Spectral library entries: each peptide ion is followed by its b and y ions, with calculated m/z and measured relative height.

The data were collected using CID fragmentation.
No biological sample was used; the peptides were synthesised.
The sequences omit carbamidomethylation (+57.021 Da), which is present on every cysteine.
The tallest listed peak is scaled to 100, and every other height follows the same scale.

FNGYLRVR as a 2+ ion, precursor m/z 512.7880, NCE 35
175.119/87 (y1)
262.119/45 (b2)
272.190/10 (y4^2+)
274.187/33 (y2)
319.140/28 (b3)
353.722/19 (y5^2+)
376.198/9 (b6^2+)
382.232/64 (y6^2+)
425.732/7 (b7^2+)
430.288/41 (y3)
439.254/77 (y7^2+)
482.203/46 (b4)
543.373/25 (y4)
595.287/7 (b5)
706.436/12 (y5)
751.389/54 (b6)
763.457/64 (y6)
850.457/100 (b7)
877.500/20 (y7)

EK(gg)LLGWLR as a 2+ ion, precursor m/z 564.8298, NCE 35
175.119/9 (y1)
288.203/37 (y2)
372.188/10 (b2)
421.232/1 (b6^2+)
474.282/15 (y3)
477.774/2 (b7^2+)
485.272/14 (b3)
500.309/10 (y7^2+)
531.304/100 (y4)
598.356/7 (b4)
644.388/41 (y5)
655.377/3 (b5)
757.472/42 (y6)
841.457/5 (b6)
954.541/4 (b7)
999.610/1 (y7)

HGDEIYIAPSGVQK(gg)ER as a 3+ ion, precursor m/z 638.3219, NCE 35
304.162/2 (y2)
358.156/8 (b6^2+)
387.217/1 (y5^2+)
414.698/22 (b7^2+)
415.728/4 (y6^2+)
450.217/10 (b8^2+)
459.244/1 (y7^2+)
498.743/12 (b9^2+)
507.770/100 (y8^2+)
543.289/32 (y9^2+)
546.299/9 (y3)
552.241/11 (b5)
599.831/9 (y10^2+)
620.304/3 (b12^2+)
674.358/12 (y4)
681.362/1 (y11^2+)
715.305/38 (b6)
773.426/4 (y5)
805.402/2 (b14^2+)
828.389/34 (b7)
830.448/11 (y6)
859.939/2 (y14^2+)
869.923/2 (b15^2+)
888.450/2 (y15^2+)
899.426/62 (b8)
917.480/6 (y7)
996.479/3 (b9)
1014.533/50 (y8)
1085.570/6 (y9)
1140.532/2 (b11)

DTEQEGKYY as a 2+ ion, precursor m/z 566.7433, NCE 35
182.081/28 (y1)
217.082/5 (b2)
345.145/53 (y2)
346.124/12 (b3)
394.675/2 (b7^2+)
458.706/11 (y7^2+)
473.239/6 (y3)
474.183/11 (b4)
476.206/14 (b8^2+)
509.230/2 (y8^2+)
530.261/37 (y4)
603.226/25 (b5)
659.304/20 (y5)
660.247/13 (b6)
787.362/16 (y6)
788.342/57 (b7)
916.405/9 (y7)
951.405/100 (b8)

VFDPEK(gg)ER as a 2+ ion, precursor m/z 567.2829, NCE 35
175.119/2 (y1)
247.144/20 (b2)
304.162/5 (y2)
362.171/42 (b3)
386.701/54 (y5^2+)
444.215/49 (y6^2+)
459.224/1 (b4)
517.749/21 (y7^2+)
546.299/7 (y3)
588.266/2 (b5)
675.342/3 (y4)
772.395/100 (y5)
830.404/3 (b6)
887.422/72 (y6)
959.447/2 (b7)
1034.490/1 (y7)

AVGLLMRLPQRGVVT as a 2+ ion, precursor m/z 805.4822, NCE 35
341.218/5 (b4)
427.768/1 (b8^2+)
454.302/5 (b5)
476.294/1 (b9^2+)
513.314/2 (y9^2+)
531.325/4 (y5)
540.323/2 (b10^2+)
578.835/8 (y10^2+)
585.343/4 (b6)
618.374/39 (b11^2+)
635.377/4 (y11^2+)
646.885/16 (b12^2+)
659.383/2 (y6)
691.919/5 (y12^2+)
696.419/40 (b13^2+)
720.429/8 (y13^2+)
741.444/61 (b7)
745.953/100 (b14^2+)
756.436/49 (y7)
769.964/4 (y14^2+)
854.528/30 (b8)
869.520/30 (y8)
951.581/2 (b9)
1079.639/10 (b10)
1156.662/1 (y10)

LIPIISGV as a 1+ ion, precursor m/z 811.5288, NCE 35
324.228/12 (b3)
375.224/3 (y4)
437.312/15 (b4)
550.396/16 (b5)
585.361/100 (y6)
637.428/13 (b6)
694.450/9 (b7)

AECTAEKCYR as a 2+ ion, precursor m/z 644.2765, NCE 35
201.087/3 (b2)
338.182/3 (y2)
361.118/4 (b3)
395.674/5 (b7^2+)
413.697/3 (y6^2+)
462.165/2 (b4)
464.221/4 (y7^2+)
498.213/15 (y3)
533.202/3 (b5)
544.237/68 (y8^2+)
557.221/2 (b9^2+)
608.758/8 (y9^2+)
626.308/100 (y4)
662.245/2 (b6)
755.350/15 (y5)
790.340/1 (b7)
826.388/14 (y6)
927.435/12 (y7)
950.371/2 (b8)
1087.466/5 (y8)
1113.434/4 (b9)

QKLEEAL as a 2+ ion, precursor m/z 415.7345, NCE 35
132.102/89 (y1)
203.139/61 (y2)
257.161/8 (b2)
314.669/5 (b5^2+)
332.182/53 (y3)
350.187/53 (b6^2+)
351.705/3 (y6^2+)
370.245/32 (b3)
461.224/45 (y4)
499.287/21 (b4)
574.308/37 (y5)
628.330/32 (b5)
699.367/100 (b6)
702.403/8 (y6)

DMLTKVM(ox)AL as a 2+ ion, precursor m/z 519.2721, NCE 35
203.139/3 (y2)
247.075/6 (b2)
295.154/1 (b5^2+)
339.696/1 (y6^2+)
344.689/1 (b6^2+)
350.174/1 (y3)
360.159/5 (b3)
396.238/5 (y7^2+)
418.206/4 (b7^2+)
449.243/5 (y4)
453.725/100 (b8^2+)
461.206/6 (b4)
577.338/6 (y5)
678.385/14 (y6)
688.370/2 (b6)
791.470/11 (y7)
835.405/9 (b7)
906.442/17 (b8)

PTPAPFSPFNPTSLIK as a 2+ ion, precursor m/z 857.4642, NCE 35
367.198/6 (b4)
552.308/1 (y10^2+)
611.319/1 (b6)
658.413/4 (y6)
674.369/52 (y12^2+)
698.351/3 (b7)
709.888/4 (y13^2+)
758.414/100 (y14^2+)
772.456/1 (y7)
808.938/7 (y15^2+)
1016.578/15 (y9)
1056.515/2 (b10)
1103.609/6 (y10)
1250.678/1 (y11)
1347.731/24 (y12)
1418.768/1 (y13)
1515.821/2 (y14)